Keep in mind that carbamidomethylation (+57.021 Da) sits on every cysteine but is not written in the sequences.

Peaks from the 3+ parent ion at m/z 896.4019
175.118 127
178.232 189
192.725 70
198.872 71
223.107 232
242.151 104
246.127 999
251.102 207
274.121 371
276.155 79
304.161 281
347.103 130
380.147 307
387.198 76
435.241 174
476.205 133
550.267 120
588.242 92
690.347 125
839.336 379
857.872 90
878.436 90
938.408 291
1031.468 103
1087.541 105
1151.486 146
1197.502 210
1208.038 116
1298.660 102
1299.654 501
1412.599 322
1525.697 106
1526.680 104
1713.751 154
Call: CILCGEQLGMLGSACVVCEDCKK (prob. 90%)
Formula: C107H183N31O37S6
Theoretical neutral mass: 2686.1715 Da
Mass error: +4.6 ppm
Backbone bonds with an ion: 10 of 22
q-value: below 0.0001
From protein: Rabphilin-3A (Rph3a, P47708)
Position in protein: 94-116
Organism: Mus musculus
Order not shown by the fragments: C1-I2, L3-L8, G12-A14, C15-V16, C18-E19, C21-K23
Peak annotations: {"a2": 246.127, "y6": 839.336, "b2": 274.121, "y12": 1412.599, "y7": 938.408, "y9": 1197.502, "y3": 435.241, "y15": 1713.751, "int(CGE)": 347.103, "y4": 550.267, "y13": 1525.697, "int(QL)": 242.151, "b9": 1031.468}

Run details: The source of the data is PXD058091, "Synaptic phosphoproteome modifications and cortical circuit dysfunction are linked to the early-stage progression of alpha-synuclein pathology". The sample was taken from Mus musculus. Conditions of this sample: strain: C57; material: sensorimotor cortex homogenate; treatment: alpha-synuclein preformed fibrils; time: 3 months post-injection; extract: phosphopeptide enrichment (PolyMAC). The digest was prepared with trypsin. Instrument and fragmentation method: Orbitrap Fusion Lumos, HCD.